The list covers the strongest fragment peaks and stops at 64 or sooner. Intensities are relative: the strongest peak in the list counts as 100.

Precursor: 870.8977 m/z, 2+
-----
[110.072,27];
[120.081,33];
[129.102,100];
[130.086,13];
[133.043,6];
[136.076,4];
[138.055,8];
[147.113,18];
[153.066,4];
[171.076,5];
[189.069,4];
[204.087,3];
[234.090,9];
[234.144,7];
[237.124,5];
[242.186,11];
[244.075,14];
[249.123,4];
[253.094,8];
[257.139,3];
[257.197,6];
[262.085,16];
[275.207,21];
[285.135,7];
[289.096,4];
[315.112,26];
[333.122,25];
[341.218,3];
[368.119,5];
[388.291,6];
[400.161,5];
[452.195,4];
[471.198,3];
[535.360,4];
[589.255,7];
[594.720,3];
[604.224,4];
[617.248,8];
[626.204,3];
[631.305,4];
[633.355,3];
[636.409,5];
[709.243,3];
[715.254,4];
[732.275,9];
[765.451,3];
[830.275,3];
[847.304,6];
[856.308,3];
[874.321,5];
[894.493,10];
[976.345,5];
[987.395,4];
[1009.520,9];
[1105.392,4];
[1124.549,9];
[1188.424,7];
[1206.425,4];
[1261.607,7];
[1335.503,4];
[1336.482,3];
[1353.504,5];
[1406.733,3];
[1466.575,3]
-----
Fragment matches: y1 +K (147.113) | y2 +K (275.207) | y3 +L (388.291) | y4 +F (535.360) | y5 +T (636.409) | y6 +E (765.451) | y7 +E (894.493) | y8 +N(+0.98) (1009.520) | y9 +D (1124.549) | y10 +H (1261.607) | y10²⁺ (631.305) | b2 +C(+57.02)T (262.085) | b3 +A (333.122) | b5 +FH (617.248) | b6 +D (732.275) | b7 +N(+0.98) (847.304) | b8 +E (976.345) | b9 +E (1105.392) | b10 +T (1206.425) | b11 +F (1353.504) | b12 +L (1466.575) | y1-H2O (129.102) | y1-NH3 (130.086) | y2-H2O (257.197) | b2-H2O (244.075) | b3-H2O (315.112) | b7-NH3 (830.275) | b10-H2O (1188.424) | b10-H2O²⁺ (594.720) | b11-H2O (1335.503) | b11-NH3 (1336.482) | a1 (133.043) | a2 (234.090) | a5 (589.255) | int(LK) (242.186) | int(TF) (249.123) | int(HD) (253.094) | int(FH-CO) (257.139) | int(FH) (285.135) | int(HDN(+0.98)) (368.119) | int(FHD) (400.161) | int(AFHD) (471.198) | Imm-H (110.072) | Imm-F (120.081)
First choice: C(+57.02)TAFHDN(+0.98)EETFLKK - confident, 99%
Modifications: carbamidomethylation on C1 and deamidation on N7; Chemical formula: C76H113N19O26S; Calculated mass: 1739.7825 Da; Precursor error: -0.9 ppm; Protein's organism: Homo sapiens

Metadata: Sample organism: Homo sapiens. Recorded for this sample: material: peripheral blood mononuclear cell culture supernatant; treatment: untreated control; extract: secreted proteins; method: Q Exactive shotgun proteomics. Spectra were acquired by HCD fragmentation.